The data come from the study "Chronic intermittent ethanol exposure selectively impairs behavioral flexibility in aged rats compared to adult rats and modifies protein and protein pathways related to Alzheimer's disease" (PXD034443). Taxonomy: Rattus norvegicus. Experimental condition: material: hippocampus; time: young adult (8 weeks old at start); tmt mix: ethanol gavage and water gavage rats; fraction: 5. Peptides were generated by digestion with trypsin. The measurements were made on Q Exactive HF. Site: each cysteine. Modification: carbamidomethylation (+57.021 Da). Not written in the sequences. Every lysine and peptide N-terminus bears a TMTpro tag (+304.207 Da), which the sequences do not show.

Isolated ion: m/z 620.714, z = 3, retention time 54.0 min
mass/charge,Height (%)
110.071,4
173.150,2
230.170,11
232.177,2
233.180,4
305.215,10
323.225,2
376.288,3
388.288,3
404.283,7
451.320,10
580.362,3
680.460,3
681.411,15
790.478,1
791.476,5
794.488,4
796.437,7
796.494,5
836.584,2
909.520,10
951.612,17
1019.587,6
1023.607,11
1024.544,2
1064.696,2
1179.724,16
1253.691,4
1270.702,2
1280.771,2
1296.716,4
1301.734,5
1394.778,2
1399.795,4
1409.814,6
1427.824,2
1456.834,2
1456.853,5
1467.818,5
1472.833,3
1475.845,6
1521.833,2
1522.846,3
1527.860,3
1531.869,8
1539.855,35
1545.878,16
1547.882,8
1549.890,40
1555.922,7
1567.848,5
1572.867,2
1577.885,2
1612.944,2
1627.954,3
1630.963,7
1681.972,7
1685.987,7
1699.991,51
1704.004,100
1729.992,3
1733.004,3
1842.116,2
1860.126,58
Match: VKDLDTEK, probability 99%
Modified residues: only the fixed ones
Formula: C64[13C]21H145N13[15N]6O25
Calculated monoisotopic mass: 1859.1186 Da
Explained intensity: 30%
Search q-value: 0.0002
Precursor neutral mass: 1859.120 Da
Order not shown by the fragments: none
Labelled peaks: 305.215 (tag ion); 376.288 (a1); 404.283 (b1); 451.320 (y1); 580.362 (y2); 681.411 (y3); 796.437 (y4); 836.584 (b2); 909.520 (y5); 951.612 (b3); 1024.544 (y6); 1064.696 (b4); 1179.724 (b5); 1280.771 (b6); 1409.814 (b7); 1456.853 (y7); 1860.126 (precursor)